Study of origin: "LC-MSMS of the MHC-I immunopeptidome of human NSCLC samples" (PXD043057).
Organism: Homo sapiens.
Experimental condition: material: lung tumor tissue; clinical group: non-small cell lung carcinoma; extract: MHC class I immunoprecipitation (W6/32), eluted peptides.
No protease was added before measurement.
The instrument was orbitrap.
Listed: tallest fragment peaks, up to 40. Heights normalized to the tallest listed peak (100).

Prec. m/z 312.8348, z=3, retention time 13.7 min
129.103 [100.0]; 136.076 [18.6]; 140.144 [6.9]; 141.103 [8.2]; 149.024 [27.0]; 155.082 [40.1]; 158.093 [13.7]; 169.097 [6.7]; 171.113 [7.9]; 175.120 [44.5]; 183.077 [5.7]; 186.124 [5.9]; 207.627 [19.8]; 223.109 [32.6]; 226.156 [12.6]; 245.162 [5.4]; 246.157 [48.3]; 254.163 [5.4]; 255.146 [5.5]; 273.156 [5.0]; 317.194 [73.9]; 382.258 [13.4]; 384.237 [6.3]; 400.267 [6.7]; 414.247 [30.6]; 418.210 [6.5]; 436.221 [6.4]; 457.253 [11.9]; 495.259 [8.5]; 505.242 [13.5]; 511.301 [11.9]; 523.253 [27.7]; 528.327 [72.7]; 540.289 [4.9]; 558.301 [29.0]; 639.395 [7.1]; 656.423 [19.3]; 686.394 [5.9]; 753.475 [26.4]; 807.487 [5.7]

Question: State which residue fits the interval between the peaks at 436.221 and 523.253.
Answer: For a gap of 87.032, the match is serine (S), with residue mass 87.032.

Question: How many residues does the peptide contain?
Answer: 9 residues.

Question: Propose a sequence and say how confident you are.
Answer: SYKGSPAAR
Assignment confidence: 99%
Other contenders: none

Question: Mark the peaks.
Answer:
imm. Y	136.08
PA-CO internal	141.10
y1-NH3	158.09
PA internal	169.10
y1	175.12
KG internal	186.12
y4++	207.63
a2	223.11
y2	246.16
KGS-H2O internal	255.15
KGS internal	273.16
y3	317.19
y4	414.25
b4-H2O	418.21
b4	436.22
a5	495.26
b5-H2O	505.24
b5	523.25
y6-H2O	540.29
y6	558.30
y7	686.39

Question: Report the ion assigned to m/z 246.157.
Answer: The peak at m/z 246.157 is y2: the last 2 residues (AR), charge 1+.

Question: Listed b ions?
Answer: b4 and b5.

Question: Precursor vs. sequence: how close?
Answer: Calculated m/z: 312.8348; error: +0.1 ppm.

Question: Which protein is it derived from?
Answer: SWI/SNF-related matrix-associated actin-dependent regulator of chromatin subfamily A member 4 (SMARCA4, P51532), residues 833 to 841.